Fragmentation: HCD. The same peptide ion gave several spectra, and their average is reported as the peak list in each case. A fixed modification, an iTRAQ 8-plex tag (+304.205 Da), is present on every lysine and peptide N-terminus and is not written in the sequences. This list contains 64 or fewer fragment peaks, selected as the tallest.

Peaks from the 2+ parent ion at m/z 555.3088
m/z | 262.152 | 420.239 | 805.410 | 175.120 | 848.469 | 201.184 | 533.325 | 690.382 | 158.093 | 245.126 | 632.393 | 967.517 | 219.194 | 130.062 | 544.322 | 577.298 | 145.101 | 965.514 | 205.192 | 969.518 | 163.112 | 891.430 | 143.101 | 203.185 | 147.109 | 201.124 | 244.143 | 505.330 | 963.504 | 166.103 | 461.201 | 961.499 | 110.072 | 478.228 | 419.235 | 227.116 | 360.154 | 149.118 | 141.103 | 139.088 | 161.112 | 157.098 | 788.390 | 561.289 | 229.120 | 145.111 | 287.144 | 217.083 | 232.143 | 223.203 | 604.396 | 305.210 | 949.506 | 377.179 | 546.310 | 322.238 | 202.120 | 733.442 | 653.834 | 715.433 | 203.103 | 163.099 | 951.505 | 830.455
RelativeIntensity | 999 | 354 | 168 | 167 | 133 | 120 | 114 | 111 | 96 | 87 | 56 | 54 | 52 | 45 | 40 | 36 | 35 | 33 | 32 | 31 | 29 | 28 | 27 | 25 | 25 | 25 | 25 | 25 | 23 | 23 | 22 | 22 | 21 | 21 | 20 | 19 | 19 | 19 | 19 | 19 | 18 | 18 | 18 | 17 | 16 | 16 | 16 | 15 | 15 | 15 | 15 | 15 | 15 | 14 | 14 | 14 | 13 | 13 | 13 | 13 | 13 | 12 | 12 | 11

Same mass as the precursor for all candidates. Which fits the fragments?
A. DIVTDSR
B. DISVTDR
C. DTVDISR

A fits best. Looking at matched b and y ions, we get 11 for A, 5 for B and 5 for C.

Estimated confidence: near certain
Fragment ions: 175.12 (y1), 262.15 (y2), 377.18 (y3), 478.23 (y4), 577.30 (y5), 690.38 (y6), 420.24 (b1), 533.33 (b2), 632.39 (b3), 733.44 (b4), 848.47 (b5), 158.09 (y1-NH3), 244.14 (y2-H2O), 245.13 (y2-NH3), 360.15 (y3-NH3), 461.20 (y4-NH3), 715.43 (b4-H2O), 830.46 (b5-H2O), 505.33 (a2), 604.40 (a3), 546.31 (prec-H2O++), 201.12 (internal-VT), 217.08 (internal-TD), 305.21 (tag ion)